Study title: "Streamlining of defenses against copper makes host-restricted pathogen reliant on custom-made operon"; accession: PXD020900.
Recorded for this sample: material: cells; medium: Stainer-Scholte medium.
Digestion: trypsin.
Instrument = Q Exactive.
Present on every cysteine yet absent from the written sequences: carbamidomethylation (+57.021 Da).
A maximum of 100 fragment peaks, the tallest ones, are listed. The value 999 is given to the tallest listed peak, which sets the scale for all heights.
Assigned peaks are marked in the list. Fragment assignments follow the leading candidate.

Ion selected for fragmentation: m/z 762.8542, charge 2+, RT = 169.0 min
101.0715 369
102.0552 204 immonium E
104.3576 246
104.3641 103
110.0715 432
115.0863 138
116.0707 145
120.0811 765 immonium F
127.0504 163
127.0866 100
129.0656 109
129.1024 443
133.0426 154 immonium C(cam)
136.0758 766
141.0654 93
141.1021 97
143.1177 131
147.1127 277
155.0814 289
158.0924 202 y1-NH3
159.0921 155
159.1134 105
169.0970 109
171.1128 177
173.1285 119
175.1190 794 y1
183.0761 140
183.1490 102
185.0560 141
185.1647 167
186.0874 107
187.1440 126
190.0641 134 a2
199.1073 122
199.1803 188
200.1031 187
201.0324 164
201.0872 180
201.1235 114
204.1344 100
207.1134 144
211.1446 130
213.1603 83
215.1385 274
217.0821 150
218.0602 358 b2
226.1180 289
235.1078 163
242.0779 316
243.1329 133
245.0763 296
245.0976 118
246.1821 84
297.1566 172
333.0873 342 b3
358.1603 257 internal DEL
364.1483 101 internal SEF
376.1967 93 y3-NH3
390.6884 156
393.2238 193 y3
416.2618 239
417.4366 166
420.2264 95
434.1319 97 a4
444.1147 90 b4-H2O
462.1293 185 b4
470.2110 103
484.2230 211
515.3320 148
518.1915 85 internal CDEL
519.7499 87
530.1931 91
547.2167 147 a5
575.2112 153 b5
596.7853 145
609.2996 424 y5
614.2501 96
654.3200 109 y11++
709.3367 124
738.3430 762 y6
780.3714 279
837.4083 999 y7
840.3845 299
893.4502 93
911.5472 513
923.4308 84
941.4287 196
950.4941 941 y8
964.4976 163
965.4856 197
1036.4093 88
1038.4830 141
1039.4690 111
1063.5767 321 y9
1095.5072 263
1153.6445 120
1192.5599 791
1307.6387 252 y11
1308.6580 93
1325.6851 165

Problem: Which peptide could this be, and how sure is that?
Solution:
1. GCDELLVESEFAR - 99%

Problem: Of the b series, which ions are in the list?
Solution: b2, b3, b4 and b5.